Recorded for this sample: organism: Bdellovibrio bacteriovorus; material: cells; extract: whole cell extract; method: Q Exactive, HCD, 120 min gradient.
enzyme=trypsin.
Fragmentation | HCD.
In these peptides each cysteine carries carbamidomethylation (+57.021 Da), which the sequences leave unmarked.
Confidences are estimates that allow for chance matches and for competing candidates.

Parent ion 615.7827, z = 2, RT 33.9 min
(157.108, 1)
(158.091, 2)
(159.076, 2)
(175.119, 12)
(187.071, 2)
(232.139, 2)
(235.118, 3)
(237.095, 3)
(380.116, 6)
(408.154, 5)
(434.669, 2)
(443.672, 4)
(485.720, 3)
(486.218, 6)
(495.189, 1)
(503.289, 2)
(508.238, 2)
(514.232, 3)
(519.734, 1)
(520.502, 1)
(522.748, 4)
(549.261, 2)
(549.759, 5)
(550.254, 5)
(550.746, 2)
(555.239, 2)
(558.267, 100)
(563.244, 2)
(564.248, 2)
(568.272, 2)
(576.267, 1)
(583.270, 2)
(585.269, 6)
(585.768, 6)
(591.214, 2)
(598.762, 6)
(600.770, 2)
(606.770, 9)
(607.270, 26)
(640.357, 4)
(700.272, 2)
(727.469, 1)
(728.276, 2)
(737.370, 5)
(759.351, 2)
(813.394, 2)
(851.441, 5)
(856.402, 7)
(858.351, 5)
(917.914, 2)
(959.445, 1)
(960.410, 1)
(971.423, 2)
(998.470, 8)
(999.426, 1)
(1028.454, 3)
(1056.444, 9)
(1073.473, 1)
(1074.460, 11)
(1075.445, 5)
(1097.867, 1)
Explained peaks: nothing assigned
First choice: unknown